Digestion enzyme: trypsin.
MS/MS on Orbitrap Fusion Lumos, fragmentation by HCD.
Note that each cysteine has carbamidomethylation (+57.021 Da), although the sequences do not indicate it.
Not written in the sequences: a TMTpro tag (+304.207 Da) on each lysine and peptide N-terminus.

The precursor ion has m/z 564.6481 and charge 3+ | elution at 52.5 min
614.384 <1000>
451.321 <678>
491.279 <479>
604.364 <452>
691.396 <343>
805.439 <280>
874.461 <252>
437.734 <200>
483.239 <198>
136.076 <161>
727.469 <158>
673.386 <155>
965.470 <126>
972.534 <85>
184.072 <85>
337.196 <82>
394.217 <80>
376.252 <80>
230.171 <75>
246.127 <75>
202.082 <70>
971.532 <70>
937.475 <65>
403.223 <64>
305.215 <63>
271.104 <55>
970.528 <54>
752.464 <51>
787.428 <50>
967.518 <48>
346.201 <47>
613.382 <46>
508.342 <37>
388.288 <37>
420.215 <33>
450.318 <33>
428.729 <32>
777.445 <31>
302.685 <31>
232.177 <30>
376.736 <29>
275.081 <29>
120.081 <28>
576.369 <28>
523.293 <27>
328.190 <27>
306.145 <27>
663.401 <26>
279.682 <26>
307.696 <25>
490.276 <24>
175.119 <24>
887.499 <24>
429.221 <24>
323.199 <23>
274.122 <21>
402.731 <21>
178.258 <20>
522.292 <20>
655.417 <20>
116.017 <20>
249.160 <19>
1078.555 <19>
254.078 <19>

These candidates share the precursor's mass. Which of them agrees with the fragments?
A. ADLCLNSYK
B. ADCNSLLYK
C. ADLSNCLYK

Answer C: ADLSNCLYK. The b and y ions that match come to 7 for A, 8 for B and 12 for C.

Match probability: 99%
Labelled peaks: 136.08 (Imm-Y), 184.07 (int(SN-H2O)), 202.08 (int(SN)), 246.13 (int(CL-CO)), 274.12 (int(CL)), 275.08 (int(NC)), 305.22 (intact tag), 307.70 (y2^2), 376.25 (b1), 451.32 (y1), 491.28 (b2), 576.37 (a3), 604.36 (b3), 614.38 (y2), 663.40 (a4), 673.39 (b4-H2O), 691.40 (b4), 727.47 (y3), 777.45 (a5), 787.43 (b5-H2O), 805.44 (b5), 887.50 (y4), 937.48 (a6), 965.47 (b6), 1078.56 (b7)